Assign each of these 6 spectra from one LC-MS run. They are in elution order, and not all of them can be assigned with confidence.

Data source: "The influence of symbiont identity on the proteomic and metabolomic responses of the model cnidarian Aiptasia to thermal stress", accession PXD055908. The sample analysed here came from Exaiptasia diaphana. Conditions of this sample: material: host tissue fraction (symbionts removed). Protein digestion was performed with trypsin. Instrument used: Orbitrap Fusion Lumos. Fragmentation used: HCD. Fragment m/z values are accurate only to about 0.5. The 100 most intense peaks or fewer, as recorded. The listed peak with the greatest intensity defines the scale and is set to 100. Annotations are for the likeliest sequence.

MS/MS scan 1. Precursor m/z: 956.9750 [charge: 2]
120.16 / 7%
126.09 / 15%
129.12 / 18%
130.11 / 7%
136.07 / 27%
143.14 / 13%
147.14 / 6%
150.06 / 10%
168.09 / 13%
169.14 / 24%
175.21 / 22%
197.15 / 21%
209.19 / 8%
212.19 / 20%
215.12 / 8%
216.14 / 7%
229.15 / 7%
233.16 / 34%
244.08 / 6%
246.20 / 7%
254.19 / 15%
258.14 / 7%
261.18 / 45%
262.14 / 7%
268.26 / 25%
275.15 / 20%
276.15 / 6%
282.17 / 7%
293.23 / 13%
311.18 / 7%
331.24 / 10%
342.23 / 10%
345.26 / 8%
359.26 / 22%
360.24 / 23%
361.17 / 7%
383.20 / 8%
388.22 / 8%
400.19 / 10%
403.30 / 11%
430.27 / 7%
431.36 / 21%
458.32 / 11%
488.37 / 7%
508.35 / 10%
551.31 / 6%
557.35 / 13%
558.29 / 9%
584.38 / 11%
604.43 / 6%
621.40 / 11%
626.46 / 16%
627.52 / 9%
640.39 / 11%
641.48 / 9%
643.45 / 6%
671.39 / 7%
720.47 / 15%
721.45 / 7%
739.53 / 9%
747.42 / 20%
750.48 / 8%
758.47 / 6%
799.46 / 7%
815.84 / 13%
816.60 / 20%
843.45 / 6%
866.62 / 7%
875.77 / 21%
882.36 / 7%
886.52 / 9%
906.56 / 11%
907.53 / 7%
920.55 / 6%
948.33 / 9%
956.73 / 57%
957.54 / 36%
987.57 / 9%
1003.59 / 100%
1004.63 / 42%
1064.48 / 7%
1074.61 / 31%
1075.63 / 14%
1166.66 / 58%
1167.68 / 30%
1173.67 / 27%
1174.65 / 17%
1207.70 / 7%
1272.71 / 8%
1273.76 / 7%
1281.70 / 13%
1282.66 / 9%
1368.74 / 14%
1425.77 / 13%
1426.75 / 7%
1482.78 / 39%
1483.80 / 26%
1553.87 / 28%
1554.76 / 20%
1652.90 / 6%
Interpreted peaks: 1003.59 [y_9] | 1166.66 [y_10] | 261.18 [b_2] | 1004.63 [y_9 isotope] | 1482.78 [y_14] | 233.16 [a_2] | 1167.68 [y_10 isotope] | 1553.87 [y_15] | 1483.80 [y_14 isotope] | 360.24 [b_3] | 175.21 [y_1] | 431.36 [b_4] | 875.77 [y_17 2+] | 1554.76 [y_15 isotope] | 747.42 [b_8] | 720.47 [y_6] | 1368.74 [y_12] | 1281.70 [y_11] | 1425.77 [y_13] | 403.30 [a_4] | 621.40 [y_5] | 906.56 [y_8] | 342.23 [b_3-H2O] | 508.35 [y_4] | 1282.66 [y_11 isotope] | 948.33 [precursor-H2O 2+] | 345.26 [y_3] | 1064.48 [b_11] | 721.45 [y_6 isotope] | 907.53 [y_8 isotope] | 488.37 [b_5] | 866.62 [y_17-H2O 2+] | 246.20 [y_2] | 1426.75 [y_13 isotope] | 882.36 [a_9] | 361.17 [b_3 isotope] | 229.15 [y_2-NH3] | 1652.90 [y_16]
Proposed peptide: YPVAGGSDYPGEVLYVAR
Confidence: 99%
Mods: none | Theoretical neutral mass: 1911.9367 Da | Error: -0.6 ppm | Share of listed intensity explained: 48% | Cleavages seen: 17 of 17 | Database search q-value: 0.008 | Organism: Exaiptasia diaphana

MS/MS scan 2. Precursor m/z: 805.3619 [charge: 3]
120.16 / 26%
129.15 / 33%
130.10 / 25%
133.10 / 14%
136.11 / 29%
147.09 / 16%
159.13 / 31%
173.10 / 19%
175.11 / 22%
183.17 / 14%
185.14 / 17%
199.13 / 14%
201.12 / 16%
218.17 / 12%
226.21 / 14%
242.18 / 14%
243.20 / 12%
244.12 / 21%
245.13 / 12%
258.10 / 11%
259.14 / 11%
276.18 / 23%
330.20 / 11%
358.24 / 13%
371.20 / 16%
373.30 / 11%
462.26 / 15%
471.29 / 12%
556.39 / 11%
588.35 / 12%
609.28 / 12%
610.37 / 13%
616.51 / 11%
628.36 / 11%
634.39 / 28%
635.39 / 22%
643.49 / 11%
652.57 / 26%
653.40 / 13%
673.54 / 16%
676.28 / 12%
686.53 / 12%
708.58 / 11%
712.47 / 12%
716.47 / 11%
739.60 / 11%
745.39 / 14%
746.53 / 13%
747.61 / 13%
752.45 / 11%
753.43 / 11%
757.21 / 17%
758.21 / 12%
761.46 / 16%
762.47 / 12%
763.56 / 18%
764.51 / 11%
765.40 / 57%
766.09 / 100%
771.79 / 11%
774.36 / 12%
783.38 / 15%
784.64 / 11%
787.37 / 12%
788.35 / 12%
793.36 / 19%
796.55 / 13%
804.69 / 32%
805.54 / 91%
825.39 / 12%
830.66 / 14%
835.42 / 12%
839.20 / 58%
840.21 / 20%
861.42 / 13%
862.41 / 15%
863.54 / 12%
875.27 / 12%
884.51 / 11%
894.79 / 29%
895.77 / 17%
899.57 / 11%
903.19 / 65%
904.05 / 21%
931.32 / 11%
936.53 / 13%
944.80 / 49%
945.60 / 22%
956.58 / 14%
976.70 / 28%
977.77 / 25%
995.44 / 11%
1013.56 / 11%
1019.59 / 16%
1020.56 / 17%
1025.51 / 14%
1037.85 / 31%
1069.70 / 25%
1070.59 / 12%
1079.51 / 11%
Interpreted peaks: 903.19 [y_15 2+] | 839.20 [y_14 2+] | 765.40 [y_13 2+] | 159.13 [imm W] | 976.70 [y_16 2+] | 120.16 [imm F] | 652.57 [y_11 2+] | 1069.70 [y_17 2+] | 276.18 [b_2] | 175.11 [y_1] | 793.36 [y_7] | 1019.59 [y_9] | 588.35 [y_10 2+] | 609.28 [b_4] | 258.10 [b_2-H2O]
Proposed peptide: DC(cam)WM(ox)QFPEQRPEFSAIAER isolated at M+1
Confidence: 99%
Mods: carbamidomethylation on C2 and oxidation on M4 | Theoretical neutral mass: 2412.0627 Da | Share of listed intensity explained: 23% | Cleavages seen: 10 of 18 | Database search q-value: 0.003 | Organism: Exaiptasia diaphana

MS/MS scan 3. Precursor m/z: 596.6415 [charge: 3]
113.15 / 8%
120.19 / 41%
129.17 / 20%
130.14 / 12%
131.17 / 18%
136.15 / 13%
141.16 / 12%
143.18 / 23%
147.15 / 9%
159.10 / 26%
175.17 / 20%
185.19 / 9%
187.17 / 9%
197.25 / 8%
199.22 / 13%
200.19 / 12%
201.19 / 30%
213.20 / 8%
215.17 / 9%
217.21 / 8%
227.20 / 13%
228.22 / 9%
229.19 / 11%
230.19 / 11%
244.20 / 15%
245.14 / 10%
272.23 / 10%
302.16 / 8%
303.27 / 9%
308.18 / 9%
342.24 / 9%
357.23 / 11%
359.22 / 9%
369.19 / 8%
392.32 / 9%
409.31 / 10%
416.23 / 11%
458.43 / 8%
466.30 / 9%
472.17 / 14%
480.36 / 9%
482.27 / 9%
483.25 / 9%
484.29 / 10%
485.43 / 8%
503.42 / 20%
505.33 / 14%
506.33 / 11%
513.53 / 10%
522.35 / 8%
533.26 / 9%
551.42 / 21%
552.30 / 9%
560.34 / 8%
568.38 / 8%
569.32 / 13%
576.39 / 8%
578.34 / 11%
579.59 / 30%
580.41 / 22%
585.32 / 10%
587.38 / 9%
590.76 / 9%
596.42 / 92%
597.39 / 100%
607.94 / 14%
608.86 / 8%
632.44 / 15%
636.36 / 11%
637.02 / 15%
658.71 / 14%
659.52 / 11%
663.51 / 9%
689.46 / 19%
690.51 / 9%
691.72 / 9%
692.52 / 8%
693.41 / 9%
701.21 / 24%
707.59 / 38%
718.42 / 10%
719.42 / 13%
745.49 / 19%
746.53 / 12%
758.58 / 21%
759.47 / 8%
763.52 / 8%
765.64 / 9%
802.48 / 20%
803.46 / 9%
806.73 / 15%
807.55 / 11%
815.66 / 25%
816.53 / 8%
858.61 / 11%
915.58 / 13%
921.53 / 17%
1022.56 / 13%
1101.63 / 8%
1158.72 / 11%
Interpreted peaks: 159.10 [b_2] | 815.66 [y_13 2+] | 701.21 [y_11 2+] | 758.58 [y_12 2+] | 802.48 [y_6] | 503.42 [y_4] | 175.17 [y_1] | 689.46 [y_5] | 131.17 [a_2] | 915.58 [y_7] | 636.36 [y_10 2+] | 416.23 [y_3] | 1158.72 [y_9] | 803.46 [y_6 isotope] | 590.76 [precursor-H2O 3+] | 690.51 [y_5 isotope] | 303.27 [y_2] | 458.43 [y_7 2+]
Proposed peptide: GTNDELNELLE(cam)SLKR
Confidence: 40%
Runners-up: GTNDE(cam)LNELLESLKR [15%]; GTNDELNE(cam)LLESLKR [10%]; something else [35%]

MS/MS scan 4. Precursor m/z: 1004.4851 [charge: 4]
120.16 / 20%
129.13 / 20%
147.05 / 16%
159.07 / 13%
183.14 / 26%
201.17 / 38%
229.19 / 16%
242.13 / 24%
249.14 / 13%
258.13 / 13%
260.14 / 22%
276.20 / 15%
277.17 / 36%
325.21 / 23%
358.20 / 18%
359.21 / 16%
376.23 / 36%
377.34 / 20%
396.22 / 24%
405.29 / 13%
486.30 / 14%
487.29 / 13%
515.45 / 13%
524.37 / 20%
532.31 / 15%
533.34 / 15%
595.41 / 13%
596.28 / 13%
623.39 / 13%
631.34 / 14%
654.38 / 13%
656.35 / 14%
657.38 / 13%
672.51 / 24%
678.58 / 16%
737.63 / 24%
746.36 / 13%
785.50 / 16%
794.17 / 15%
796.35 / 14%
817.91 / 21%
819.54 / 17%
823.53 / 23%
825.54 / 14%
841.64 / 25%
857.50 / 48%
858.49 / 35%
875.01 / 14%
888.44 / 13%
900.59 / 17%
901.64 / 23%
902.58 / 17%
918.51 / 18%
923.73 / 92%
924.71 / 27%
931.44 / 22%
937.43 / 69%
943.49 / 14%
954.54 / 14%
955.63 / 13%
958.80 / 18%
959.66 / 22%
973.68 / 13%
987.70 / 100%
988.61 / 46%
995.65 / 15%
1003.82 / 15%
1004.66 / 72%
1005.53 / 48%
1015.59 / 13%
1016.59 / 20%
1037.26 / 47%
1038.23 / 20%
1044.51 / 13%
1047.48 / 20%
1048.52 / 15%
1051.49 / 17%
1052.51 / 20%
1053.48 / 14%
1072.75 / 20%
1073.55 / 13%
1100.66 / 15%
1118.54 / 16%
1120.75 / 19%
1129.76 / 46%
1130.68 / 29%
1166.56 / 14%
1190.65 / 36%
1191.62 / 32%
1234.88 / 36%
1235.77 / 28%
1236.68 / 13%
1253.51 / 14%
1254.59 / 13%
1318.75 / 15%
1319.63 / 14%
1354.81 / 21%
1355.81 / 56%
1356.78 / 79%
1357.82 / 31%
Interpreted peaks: 987.70 [y_18 2+] | 923.73 [y_16 2+] | 1037.26 [y_19 2+] | 1129.76 [y_21 2+] | 201.17 [a_2] | 1234.88 [y_23 2+] | 1190.65 [y_10] | 1191.62 [y_10 isotope] | 737.63 [y_13 2+] | 260.14 [y_2] | 120.16 [imm F] | 129.13 [y_1-H2O] | 1047.48 [b_10] | 1072.75 [y_20 2+] | 900.59 [b_9] | 147.05 [y_1] | 229.19 [b_2] | 1048.52 [b_10 isotope]
Proposed peptide: DIPGSPFSVM(ox)VEAAEPINAVGAPC(cam)DGILPGRFNEDDLK isolated at M+1
Confidence: 70%
Runners-up: DIP(ox)GSPFSVMVEAAEPINAVGAPC(cam)DGILPGRFNEDDLK isolated at M+1 [15%]; something else [15%]
Organism: Exaiptasia diaphana

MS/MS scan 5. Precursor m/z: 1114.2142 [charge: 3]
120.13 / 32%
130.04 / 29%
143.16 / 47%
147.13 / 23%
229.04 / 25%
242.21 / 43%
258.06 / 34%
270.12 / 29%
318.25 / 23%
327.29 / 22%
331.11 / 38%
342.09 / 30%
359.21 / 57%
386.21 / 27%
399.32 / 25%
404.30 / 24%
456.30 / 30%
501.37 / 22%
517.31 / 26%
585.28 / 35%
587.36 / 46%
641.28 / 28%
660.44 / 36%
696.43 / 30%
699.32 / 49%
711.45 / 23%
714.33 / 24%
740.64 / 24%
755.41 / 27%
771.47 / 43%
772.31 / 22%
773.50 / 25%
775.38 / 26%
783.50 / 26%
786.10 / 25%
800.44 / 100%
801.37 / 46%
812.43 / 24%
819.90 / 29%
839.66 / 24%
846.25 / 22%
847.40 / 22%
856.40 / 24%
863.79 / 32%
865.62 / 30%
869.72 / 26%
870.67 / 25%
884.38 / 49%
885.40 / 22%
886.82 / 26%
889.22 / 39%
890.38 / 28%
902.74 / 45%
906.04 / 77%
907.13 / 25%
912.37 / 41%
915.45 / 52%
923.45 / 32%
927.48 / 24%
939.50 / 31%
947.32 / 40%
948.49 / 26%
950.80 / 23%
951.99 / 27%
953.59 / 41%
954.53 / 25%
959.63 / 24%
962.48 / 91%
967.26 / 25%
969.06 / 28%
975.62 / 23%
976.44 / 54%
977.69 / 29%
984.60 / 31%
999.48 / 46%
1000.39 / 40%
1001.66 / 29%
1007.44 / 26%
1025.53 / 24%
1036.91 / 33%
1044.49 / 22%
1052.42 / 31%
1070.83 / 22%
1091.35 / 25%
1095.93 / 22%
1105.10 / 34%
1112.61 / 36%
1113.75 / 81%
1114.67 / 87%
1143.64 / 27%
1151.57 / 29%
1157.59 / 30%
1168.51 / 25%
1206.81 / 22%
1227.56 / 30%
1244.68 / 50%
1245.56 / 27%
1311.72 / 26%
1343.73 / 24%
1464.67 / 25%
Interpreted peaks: 800.44 [y_7] | 915.45 [y_8] | 1244.68 [y_11] | 884.38 [b_8] | 143.16 [a_1] | 801.37 [y_7 isotope] | 999.48 [b_9 or b_18 2+] | 242.21 [a_2] | 771.47 [b_7 or b_14 2+] | 585.28 [b_5] | 456.30 [b_4] | 1157.59 [y_10] | 1227.56 [y_11-NH3] | 130.04 [y_1-NH3] | 270.12 [b_2] | 819.90 [b_15-H2O 2+] | 386.21 [y_3-H2O or b_7 2+] | 1245.56 [y_11 isotope] | 517.31 [y_4] | 856.40 [a_8] | 1343.73 [y_12] | 1025.53 [y_9-H2O] | 714.33 [b_6] | 404.30 [y_3] | 147.13 [y_1] | 327.29 [b_3] | 885.40 [b_8 isotope]
Proposed peptide: (cam)-IVGEEEGLDINDLSDDLLVSNQDPSVLEQK
Confidence: 75%
Runners-up: something else [25%]

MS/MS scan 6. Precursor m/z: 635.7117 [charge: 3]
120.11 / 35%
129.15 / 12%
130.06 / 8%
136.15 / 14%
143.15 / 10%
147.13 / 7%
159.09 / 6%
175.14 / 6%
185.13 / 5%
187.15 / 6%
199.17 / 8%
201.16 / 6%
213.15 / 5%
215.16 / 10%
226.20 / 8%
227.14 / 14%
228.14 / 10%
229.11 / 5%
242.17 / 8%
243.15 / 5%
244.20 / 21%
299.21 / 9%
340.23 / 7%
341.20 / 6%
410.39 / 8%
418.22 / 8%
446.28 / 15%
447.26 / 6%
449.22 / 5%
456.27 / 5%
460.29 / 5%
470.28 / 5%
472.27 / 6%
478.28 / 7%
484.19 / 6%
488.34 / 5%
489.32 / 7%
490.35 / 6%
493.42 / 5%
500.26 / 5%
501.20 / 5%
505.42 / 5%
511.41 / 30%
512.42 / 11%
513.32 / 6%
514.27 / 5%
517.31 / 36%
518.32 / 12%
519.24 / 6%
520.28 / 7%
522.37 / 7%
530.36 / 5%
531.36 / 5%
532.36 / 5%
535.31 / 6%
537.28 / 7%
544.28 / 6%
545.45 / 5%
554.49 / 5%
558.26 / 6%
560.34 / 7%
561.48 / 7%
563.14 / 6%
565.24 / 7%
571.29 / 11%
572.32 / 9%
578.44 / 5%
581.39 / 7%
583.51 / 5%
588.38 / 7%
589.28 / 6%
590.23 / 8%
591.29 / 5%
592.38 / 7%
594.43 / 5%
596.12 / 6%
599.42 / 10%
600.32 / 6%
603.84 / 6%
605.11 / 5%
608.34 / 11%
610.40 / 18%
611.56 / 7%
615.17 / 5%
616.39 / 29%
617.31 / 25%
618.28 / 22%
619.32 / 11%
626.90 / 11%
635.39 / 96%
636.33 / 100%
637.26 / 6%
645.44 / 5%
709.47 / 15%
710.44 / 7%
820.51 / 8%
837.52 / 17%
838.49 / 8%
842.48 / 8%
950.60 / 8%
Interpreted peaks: 517.31 [b_5] | 120.11 [imm F] | 511.41 [y_5] | 616.39 [b_6] | 244.20 [y_2] | 610.40 [y_6] | 837.52 [y_8] | 709.47 [y_7] | 446.28 [b_4] | 518.32 [b_5 isotope] | 129.15 [y_1-H2O] | 512.42 [y_5 isotope] | 143.15 [a_1] | 299.21 [b_3] | 820.51 [y_8-NH3] | 226.20 [y_2-H2O] | 950.60 [y_9] | 838.49 [y_8 isotope] | 842.48 [b_8] | 340.23 [y_3-NH3] | 592.38 [y_6-H2O] | 710.44 [y_7 isotope] | 611.56 [y_6 isotope] | 147.13 [y_1] | 478.28 [b_9 2+] | 447.26 [b_4 isotope] | 645.44 [y_12 2+]
Proposed peptide: (cam)-IGAFAVPEIIQVVPGLPK
Confidence: 70%
Runners-up: something else [30%]